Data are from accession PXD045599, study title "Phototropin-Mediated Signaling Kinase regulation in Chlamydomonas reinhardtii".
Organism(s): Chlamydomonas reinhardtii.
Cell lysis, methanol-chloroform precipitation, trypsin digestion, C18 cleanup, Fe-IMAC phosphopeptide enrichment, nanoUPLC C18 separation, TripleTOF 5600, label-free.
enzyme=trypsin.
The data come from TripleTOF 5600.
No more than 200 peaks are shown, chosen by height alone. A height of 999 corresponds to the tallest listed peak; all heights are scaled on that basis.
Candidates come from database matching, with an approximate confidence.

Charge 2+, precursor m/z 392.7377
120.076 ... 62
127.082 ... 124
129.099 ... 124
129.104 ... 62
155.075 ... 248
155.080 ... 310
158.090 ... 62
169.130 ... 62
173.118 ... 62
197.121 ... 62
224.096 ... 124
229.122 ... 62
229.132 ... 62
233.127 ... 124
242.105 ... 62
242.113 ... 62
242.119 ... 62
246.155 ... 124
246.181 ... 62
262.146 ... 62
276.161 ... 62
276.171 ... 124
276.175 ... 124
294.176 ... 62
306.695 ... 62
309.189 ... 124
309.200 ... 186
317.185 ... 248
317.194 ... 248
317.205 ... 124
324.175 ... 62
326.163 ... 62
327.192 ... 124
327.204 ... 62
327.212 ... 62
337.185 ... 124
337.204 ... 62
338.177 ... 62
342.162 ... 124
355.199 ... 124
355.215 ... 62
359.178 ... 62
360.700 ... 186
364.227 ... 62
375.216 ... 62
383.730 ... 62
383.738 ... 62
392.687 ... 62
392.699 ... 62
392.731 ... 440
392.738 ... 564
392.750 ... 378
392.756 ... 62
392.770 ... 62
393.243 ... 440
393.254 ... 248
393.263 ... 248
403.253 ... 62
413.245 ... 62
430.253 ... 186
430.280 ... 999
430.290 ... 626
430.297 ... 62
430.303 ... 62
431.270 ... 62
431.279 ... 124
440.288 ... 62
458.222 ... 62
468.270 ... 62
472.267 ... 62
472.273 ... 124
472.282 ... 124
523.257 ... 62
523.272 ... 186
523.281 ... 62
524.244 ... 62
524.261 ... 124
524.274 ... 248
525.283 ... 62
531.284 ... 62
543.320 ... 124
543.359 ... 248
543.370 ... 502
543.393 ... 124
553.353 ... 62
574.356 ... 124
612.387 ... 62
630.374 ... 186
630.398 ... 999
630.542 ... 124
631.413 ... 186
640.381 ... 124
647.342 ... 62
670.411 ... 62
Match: GPSIIAAR (0.99)
Modifications: none
Error: +0.7 ppm
Matched intensity: 31%
Backbone bonds with an ion: 6 of 7
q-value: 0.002
Source protein: Fructose-bisphosphate aldolase 1, chloroplastic (ALDCHL, Q42690)
Location: 174-181
Taxon: Chlamydomonas reinhardtii
Neutral mass: 783.461 Da
Peak assignments: 246.155 = y2 | 317.194 = y3 | 430.280 = y4 | 543.359 = y5 | 630.398 = y6 | 364.227 = y7 2+ | 155.080 = b2 | 242.113 = b3 | 355.199 = b4 | 158.090 = y1-NH3 | 229.132 = y2-NH3 | 413.245 = y4-NH3 | 612.387 = y6-H2O | 306.695 = y6-H2O 2+ | 355.215 = y7-H2O 2+ | 337.185 = b4-H2O | 327.204 = a4 | 383.730 = parent-H2O 2+ | 392.738 = parent 2+